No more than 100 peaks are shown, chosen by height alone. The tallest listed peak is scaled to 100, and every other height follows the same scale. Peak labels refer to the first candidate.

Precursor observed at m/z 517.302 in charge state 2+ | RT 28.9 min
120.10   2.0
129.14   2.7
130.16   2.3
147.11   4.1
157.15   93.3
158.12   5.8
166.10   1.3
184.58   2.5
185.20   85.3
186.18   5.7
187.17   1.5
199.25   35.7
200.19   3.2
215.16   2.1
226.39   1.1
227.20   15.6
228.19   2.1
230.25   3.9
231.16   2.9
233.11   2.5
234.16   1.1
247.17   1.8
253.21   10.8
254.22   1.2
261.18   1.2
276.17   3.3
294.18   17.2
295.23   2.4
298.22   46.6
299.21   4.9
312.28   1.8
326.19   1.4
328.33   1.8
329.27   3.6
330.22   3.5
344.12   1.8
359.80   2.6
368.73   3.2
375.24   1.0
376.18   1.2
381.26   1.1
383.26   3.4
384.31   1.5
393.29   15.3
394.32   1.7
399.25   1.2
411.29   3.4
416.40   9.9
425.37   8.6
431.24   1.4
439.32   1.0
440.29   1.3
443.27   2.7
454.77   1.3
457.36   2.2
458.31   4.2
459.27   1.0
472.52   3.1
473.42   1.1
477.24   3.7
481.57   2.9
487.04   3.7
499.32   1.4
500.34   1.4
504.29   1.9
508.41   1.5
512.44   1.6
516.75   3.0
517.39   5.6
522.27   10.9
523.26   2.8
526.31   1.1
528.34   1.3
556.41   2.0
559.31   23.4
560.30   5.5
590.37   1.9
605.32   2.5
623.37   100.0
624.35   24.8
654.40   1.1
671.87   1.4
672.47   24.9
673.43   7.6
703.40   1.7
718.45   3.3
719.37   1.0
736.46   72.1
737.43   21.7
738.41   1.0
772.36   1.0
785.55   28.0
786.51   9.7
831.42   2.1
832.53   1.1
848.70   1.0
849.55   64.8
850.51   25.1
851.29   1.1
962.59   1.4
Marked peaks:
147.11: y1
294.18: y2
393.29: y3
522.27: y4
623.37: y5
736.46: y6
368.73: y6^2
849.55: y7
425.37: y7^2
185.20: b2
298.22: b3
411.29: b4
129.14: y1-H2O
276.17: y2-H2O
605.32: y5-H2O
718.45: y6-H2O
416.40: y7-H2O^2
157.15: a2
394.32: y3+i
523.26: y4+i
624.35: y5+i
719.37: y6-H2O+i
737.43: y6+i
850.51: y7+i
Proposed sequence: ALLITEVM[+15.9949]K (confident)
Modified residues: oxidation on M8
Formula: C46H84N10O14S
Monoisotopic mass: 1032.5889 Da
Bond coverage: 7 of 8
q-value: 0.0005
Observed mass: 1032.589 Da
Specificity: one end was not made by the enzyme
Order not fixed by the main ion series: A1-L2

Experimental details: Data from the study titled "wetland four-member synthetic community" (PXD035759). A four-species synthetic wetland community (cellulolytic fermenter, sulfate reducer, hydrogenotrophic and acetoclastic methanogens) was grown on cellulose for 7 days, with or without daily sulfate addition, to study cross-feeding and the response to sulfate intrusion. Recorded for this sample: organism: Ruminiclostridium cellulolyticum + Desulfovibrio vulgaris + Methanospirillum hungatei + Methanosaeta concilii; strain: H10 + Hildenborough + JF-1 + GP6; material: cells (quad-culture cell pellet); medium: modified VM medium with 10 g/L cellulose. The enzyme used for digestion was trypsin. Acquisition details: instrument LTQ Orbitrap Elite, fragmentation HCD. Fragment tolerance: 0.5 m/z.